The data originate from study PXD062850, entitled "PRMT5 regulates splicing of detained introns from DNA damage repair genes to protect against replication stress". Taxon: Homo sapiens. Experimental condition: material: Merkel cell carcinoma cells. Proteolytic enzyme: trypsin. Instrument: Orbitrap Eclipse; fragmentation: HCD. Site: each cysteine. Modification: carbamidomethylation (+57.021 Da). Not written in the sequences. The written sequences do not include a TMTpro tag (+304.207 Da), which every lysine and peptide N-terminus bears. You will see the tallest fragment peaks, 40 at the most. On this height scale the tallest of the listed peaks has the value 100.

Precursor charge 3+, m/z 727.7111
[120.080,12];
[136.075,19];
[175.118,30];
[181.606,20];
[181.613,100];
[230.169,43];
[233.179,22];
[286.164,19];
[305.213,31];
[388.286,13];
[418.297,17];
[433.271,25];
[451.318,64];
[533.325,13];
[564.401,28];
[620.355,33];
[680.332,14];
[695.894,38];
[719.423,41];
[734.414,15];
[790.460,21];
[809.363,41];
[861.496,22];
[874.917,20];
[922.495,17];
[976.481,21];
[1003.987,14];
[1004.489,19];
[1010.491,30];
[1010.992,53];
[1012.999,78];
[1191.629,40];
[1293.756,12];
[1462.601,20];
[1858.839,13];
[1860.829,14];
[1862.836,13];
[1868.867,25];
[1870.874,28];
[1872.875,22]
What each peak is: F immonium 120.08 | cleaved tag 305.21 | b1 433.27 | y1 451.32 | y2 564.40 | y9^2 680.33
Suggested sequence: QFLECAQNQGDIK + a sodium ion in place of a proton (+21.982 Da) (site open)
Certainty: 0.40
Observed mass: 2180.111 Da